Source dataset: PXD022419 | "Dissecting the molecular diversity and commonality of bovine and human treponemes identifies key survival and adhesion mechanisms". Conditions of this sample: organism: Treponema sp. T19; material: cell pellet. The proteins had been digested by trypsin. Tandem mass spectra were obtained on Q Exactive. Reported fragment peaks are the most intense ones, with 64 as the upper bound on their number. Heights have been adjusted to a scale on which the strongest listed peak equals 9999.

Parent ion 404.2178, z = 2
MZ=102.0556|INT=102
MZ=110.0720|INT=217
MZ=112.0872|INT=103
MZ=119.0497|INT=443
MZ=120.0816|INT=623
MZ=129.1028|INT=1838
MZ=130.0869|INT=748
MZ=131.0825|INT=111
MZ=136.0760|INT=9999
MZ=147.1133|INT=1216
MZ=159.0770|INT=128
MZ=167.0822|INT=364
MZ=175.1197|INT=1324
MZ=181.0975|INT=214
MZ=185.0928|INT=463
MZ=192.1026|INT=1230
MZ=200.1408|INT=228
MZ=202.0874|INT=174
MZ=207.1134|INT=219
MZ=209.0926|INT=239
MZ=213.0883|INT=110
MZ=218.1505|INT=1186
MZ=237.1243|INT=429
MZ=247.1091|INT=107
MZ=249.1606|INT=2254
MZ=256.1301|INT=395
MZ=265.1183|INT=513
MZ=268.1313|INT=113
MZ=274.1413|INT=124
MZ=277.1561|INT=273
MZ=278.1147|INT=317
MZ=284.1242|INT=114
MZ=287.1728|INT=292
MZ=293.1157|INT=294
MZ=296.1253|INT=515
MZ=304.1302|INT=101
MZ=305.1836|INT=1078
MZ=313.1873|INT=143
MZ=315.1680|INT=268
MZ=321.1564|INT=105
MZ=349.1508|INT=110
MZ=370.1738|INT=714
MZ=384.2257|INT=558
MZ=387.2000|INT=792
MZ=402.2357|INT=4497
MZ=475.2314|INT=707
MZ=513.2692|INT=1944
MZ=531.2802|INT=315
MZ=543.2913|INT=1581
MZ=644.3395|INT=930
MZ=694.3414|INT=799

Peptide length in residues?
Peptide length = 7 residues.

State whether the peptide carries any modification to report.
The answer is no.

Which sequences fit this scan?
1. LYEPSAK: 0.95

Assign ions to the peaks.
ion	m/z
immonium E	102.0556
y1-18	129.1028
y1-17	130.0869
int(SA-28)	131.0825
immonium Y	136.0760
y1	147.1133
int(SA)	159.0770
int(PS-18)	167.0822
int(PS)	185.0928
y2-18	200.1408
y2	218.1505
a2	249.1606
int(PSA)	256.1301
int(YE-28)	265.1183
b2	277.1561
y3-18	287.1728
int(YE)	293.1157
y3	305.1836
y4-18	384.2257
y4	402.2357
y5-18	513.2692
y5	531.2802
y6	694.3414

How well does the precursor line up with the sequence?
m/z calculated: 404.2160. Resulting error: +4.5 ppm.

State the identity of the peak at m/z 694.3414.
Ion: y6. m/z: 694.3414. Corresponds to the last 6 residues (YEPSAK), charge 1+.

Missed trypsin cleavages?
Count: 0.

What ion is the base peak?
For m/z 136.0760, the assignment is immonium Y: the immonium ion of tyrosine.